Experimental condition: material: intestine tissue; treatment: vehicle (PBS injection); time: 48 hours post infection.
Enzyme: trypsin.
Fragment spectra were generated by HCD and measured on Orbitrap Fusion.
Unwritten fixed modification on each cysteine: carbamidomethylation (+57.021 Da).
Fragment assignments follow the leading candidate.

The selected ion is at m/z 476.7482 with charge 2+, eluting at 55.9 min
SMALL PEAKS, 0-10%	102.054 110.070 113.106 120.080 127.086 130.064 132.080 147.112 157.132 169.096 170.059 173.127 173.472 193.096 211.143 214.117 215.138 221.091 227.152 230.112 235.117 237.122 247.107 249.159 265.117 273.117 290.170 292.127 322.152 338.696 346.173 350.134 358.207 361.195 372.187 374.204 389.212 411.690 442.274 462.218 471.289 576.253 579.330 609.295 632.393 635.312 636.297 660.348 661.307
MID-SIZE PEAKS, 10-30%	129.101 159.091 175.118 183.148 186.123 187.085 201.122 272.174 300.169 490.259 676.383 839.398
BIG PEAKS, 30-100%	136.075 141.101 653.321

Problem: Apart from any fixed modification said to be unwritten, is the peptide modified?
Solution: No modifications to list.

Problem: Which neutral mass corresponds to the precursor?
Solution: (m/z − 1.00728) × 2 = 951.482 Da.

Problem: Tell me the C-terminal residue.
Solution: Arginine (R).

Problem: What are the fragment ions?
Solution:
y1+: 175.118
y3+: 389.212
y4+: 490.259
y5+: 653.321
y6+: 839.398
b2+: 300.169
y2-NH3+: 273.117
y3-NH3+: 372.187
y4-NH3++: 237.122
y5-H2O+: 635.312
y5-NH3+: 636.297
y6-NH3++: 411.690
a2+: 272.174
internal-TV-CO: 173.127
internal-TV: 201.122
internal-YT-H2O: 247.107
internal-YT: 265.117
imm(Y): 136.075
imm(W): 159.091

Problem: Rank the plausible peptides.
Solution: LWYTVDR, 98%

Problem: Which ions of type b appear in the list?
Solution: b2.

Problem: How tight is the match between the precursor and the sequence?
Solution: Calc. m/z 476.7480, error +0.5 ppm.

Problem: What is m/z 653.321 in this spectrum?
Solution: That's y5+ at m/z 653.321, in other words the last 5 residues (YTVDR), charge 1+.